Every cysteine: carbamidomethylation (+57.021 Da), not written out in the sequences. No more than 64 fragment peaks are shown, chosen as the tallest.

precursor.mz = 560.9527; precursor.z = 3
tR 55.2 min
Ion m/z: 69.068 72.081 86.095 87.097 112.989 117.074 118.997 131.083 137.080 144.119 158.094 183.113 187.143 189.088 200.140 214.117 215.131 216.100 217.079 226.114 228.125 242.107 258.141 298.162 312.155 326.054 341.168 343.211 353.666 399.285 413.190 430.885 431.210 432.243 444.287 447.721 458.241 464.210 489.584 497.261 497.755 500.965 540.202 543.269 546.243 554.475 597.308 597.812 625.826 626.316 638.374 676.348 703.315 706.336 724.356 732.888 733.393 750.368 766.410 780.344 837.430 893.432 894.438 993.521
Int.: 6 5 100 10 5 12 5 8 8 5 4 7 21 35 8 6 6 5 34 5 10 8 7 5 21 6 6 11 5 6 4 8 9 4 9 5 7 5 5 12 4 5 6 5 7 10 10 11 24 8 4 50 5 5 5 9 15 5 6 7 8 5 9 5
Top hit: DTITGTVVGIEHDPAR (near certain, 99%)
Modified residues: none
Elemental formula: C71H117N21O26
Calculated mass: 1679.8479 Da
Bonds covered: 9 of 15
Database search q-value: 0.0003
Protein: Large ribosomal subunit protein uL2 (rpl2P, I3R7Q6)
Order not shown by the fragments: D1-T2, T6-V7, I10-H12, P14-R16
Identified fragments: immonium L/I at 86.095, y13++ at 676.348, a2 at 189.088, b2 at 217.079, y12++ at 625.826, b3-H2O at 312.155, y14++ iso1 at 733.393, y9++ at 497.261, y3 at 343.211, y11++ iso1 at 597.812, immonium L/I iso1 at 87.097, y11++ at 597.308, b4 at 431.210, y14++ at 732.888, y8 at 894.438, y7 at 837.430, y4 at 458.241, y9 at 993.521, immonium V at 72.081, y6-H2O++ at 353.666, y8++ at 447.721, y6-H2O at 706.336, y1-NH3 at 158.094

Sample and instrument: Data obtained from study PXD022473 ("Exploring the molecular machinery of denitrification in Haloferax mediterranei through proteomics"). Species of origin: Haloferax mediterranei ATCC 33500. Recorded for this sample: strain: R-4 (ATCC 33500); material: membrane fraction (detergent micelles); genotype: wild type; treatment: anaerobic with 50 mM nitrate (denitrifying); time: 6 days anaerobic incubation; medium: 20% salt water with 0.5% yeast extract; extract: Triton X-100 solubilised membrane proteins; method: reversed-phase peptide LC, positive ESI QTOF, Auto MS/MS. Digestion: trypsin. The technique used to fragment the peptides was CID.